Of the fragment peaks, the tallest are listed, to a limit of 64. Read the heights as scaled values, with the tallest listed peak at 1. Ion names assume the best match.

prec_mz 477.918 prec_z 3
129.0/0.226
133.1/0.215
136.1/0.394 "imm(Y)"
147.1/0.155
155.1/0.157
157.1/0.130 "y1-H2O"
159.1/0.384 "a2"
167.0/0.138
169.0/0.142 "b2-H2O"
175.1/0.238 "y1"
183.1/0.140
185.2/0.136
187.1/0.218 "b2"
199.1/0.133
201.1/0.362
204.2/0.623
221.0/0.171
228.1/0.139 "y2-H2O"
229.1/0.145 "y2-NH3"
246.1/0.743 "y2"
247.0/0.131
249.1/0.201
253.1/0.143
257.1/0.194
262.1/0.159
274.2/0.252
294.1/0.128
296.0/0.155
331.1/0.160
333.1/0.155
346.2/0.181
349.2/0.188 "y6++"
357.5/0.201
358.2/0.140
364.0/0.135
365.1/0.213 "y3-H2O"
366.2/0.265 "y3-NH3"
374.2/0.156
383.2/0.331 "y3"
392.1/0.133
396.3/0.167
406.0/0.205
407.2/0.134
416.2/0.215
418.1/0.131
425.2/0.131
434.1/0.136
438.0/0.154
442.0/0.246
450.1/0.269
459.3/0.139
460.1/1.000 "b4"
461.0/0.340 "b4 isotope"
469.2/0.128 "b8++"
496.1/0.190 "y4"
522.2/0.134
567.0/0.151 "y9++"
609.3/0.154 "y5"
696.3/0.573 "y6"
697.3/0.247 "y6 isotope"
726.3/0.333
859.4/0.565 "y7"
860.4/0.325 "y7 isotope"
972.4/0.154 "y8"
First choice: DAIC[Carbamidomethyl]LYSLIHAR
Match confidence: 0.99
Mods: carbamidomethylation on C4
Formula: C63H102N18O18S
Calculated monoisotopic mass: 1430.7340 Da
Backbone bonds with an ion: 10 of 11
Measured neutral mass: 1430.732 Da
Residues whose order the peaks leave open: D1-A2

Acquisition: The sample material stems from Plasmodium berghei anka. Formaldehyde-fixed parasites lysed in RIPA, anti-HA magnetic bead immunoprecipitation, on-bead urea reduction/alkylation and trypsin digestion, C18 desalting; nanoLC-ESI-MS/MS DDA on Q Exactive Plus or Orbitrap Fusion Lumos, 90 min C18 gradient. Experimental condition: strain: ANKA; extract: anti-HA co-immunoprecipitation. Expect fragment mass errors of up to 0.5 m/z.